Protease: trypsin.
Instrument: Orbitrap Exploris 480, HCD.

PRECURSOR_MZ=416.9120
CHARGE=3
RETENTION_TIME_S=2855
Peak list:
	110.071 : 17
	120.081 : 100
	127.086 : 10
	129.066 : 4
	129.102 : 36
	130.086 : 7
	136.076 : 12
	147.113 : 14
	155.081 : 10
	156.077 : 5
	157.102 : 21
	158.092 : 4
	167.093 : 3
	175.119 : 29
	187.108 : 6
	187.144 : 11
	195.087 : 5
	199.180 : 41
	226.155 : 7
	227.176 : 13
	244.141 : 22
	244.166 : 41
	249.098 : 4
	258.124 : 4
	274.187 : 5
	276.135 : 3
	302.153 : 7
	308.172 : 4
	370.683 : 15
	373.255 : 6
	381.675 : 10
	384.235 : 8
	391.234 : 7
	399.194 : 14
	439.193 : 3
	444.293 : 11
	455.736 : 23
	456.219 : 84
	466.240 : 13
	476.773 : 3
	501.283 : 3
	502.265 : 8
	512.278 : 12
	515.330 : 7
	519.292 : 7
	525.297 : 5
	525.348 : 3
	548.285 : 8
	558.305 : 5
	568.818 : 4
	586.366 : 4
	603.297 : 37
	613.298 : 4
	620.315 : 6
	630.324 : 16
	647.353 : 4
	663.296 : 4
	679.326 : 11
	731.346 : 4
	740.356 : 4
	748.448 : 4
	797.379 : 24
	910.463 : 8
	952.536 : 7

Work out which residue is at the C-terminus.
That is arginine (R).

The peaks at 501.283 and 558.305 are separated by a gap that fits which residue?
For a gap of 57.022, the match is glycine (G), with residue mass 57.021.

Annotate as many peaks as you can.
{"175.119": "y1", "748.448": "y6", "952.536": "y8", "476.773": "y8 2+", "525.297": "y9 2+", "501.283": "b5", "558.305": "b6", "158.092": "y1-NH3", "120.081": "immonium F"}

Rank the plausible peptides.
AKPGFGQFIKR, probability 99%
Looks chimeric with: RSPDFQQFPK (3+), giving y1 147.113, b2 244.141, y2 244.166, y3 391.234, b4 456.219, y4 519.292, y5 647.353, b6 731.346